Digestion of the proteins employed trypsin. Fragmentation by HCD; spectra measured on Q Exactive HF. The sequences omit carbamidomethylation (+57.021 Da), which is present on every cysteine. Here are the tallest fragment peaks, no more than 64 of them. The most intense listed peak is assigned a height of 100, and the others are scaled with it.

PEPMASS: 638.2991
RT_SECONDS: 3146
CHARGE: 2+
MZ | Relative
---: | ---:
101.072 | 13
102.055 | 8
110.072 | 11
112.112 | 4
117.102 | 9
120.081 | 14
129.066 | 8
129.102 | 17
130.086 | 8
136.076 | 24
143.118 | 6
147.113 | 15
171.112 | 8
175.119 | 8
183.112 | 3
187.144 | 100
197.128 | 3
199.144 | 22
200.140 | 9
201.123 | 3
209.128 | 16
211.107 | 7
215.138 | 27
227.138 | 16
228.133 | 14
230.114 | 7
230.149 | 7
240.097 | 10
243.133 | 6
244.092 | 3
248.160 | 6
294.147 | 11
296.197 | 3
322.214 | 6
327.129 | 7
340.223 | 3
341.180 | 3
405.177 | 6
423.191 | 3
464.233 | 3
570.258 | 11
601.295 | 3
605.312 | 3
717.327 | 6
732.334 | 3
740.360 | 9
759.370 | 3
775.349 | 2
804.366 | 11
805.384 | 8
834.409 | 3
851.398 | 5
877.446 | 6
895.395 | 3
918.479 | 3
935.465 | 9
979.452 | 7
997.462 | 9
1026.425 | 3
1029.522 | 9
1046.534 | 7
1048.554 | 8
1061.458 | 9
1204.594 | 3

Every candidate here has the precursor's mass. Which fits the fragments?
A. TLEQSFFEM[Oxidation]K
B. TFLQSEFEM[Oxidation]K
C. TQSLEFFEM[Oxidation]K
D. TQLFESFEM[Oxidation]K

A fits best. How many b and y ions match? 8 for A, 4 for B, 6 for C and 5 for D.

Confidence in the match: 99%
Peak labels: 187.144 (a2) | 215.138 (b2) | 129.102 (y1-H2O) | 147.113 (y1) | 120.081 (imm. F) | 101.072 (imm. Q) | 570.258 (y4) | 804.366 (y6) | 294.147 (y2) | 740.360 (y6-CH4SO) | 997.462 (y8-CH4SO) | 1061.458 (y8) | 130.086 (y1-NH3) | 102.055 (imm. E) | 230.149 (y2-CH4SO) | 717.327 (y5) | 405.177 (y3-H2O) | 197.128 (b2-H2O) | 423.191 (y3)